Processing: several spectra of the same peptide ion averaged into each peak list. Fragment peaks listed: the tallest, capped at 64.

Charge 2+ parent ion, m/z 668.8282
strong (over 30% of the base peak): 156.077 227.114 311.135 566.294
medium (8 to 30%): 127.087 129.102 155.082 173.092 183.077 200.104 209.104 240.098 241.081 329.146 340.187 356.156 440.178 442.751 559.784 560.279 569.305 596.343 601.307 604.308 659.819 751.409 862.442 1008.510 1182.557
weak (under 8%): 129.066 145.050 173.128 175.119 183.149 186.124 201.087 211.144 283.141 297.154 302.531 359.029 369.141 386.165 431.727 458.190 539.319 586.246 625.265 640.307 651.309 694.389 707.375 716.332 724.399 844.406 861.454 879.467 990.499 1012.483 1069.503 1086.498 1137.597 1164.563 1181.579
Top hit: EAQEQGKPLEAH
Confidence in the match: very strong
Also possible: n/a
Modified residues: none | Theoretical neutral mass: 1335.6419 Da | Matched intensity: 66% | From protein: Endoribonuclease YbeY (ybeY, P0A898)
Annotated peaks: 156.077 y1, 173.092 a2, 183.077 b2-H2O, 183.149 int(PL-CO), 186.124 int(GK), 200.104 int(AQ), 201.087 b2, 209.104 y2-H2O, 211.144 int(PL), 227.114 y2, 311.135 b3-H2O, 329.146 b3, 340.187 int(PLE), 356.156 y3, 386.165 int(QEQ), 431.727 y8-NH3 2+, 440.178 b4-H2O, 458.190 b4, 559.784 y10-H2O 2+, 560.279 y10-NH3 2+, 566.294 y5, 586.246 b5, 604.308 y11 2+, 659.819 prec-H2O 2+, 694.389 y6, 751.409 y7, 861.454 y8-H2O, 862.442 y8-NH3, 879.467 y8, 990.499 y9-H2O, 1008.510 y9, 1164.563 b11-NH3, 1181.579 b11

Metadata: The sample material stems from Escherichia coli. Fragmentation was done with HCD.